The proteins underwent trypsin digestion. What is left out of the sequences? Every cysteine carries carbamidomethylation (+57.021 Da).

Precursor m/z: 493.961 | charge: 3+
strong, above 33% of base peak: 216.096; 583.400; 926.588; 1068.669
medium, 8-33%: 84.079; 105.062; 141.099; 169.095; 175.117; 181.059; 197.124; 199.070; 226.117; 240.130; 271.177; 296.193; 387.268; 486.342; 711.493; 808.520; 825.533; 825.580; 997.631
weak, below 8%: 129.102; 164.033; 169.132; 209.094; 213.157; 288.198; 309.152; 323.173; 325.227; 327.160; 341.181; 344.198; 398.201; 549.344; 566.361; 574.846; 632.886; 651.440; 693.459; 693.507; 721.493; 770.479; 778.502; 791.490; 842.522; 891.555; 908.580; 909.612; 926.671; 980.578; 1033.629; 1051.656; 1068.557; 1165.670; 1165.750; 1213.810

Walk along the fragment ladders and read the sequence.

For precursor m/z 493.961 and charge 3+: neutral mass 1478.861 Da.

y series, C-terminal end first, starting from the mass of water plus a proton (19.018):
y1 175.117: +156.099 = R
y2 288.198: +113.081 = L/I
y3 387.268: +99.070 = V
y4 486.342: +99.074 = V
y5 583.400: +97.058 = P
y6 711.493: +128.093 = K
y7 825.533: +114.040 = N
y8 926.588: +101.055 = T
y9 997.631: +71.043 = A
y10 1068.669: +71.038 = A
Spacing between the final y ion and MH+: 411.20 = a gap, left open

What the steps support is [gap 411.20]AATNKPVVLR; they leave the rest open. Read L as L or I.

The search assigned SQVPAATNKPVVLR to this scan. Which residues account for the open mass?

Gap 411.20 -> SQVP (411.212)
Total: 1478.857 Da calculated, 1478.861 Da from the precursor.

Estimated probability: 99%
What each peak is: Imm-K-17 (84.079) | internal PA-28 (141.099) | internal PA (169.095) | y_1 (175.117) | b_2-17 (199.070) | internal VL (213.157) | b_2 (216.096) | internal PAA (240.130) | y_2-17 (271.177) | y_2 (288.198) | internal PVV (296.193) | internal KPV (325.227) | internal PAAT (341.181) | internal TNK (344.198) | y_3 (387.268) | y_4 (486.342) | y_5-17 (566.361) | y_11-17^2 (574.846) | y_5 (583.400) | y_12^2 (632.886) | y_6 (711.493) | y_7-17 (808.520) | y_7 (825.533) | y_8-18 (908.580) | y_8 (926.588) | y_9-17 (980.578) | y_9 (997.631) | y_10-17 (1051.656) | y_10 (1068.669) | y_11 (1165.670)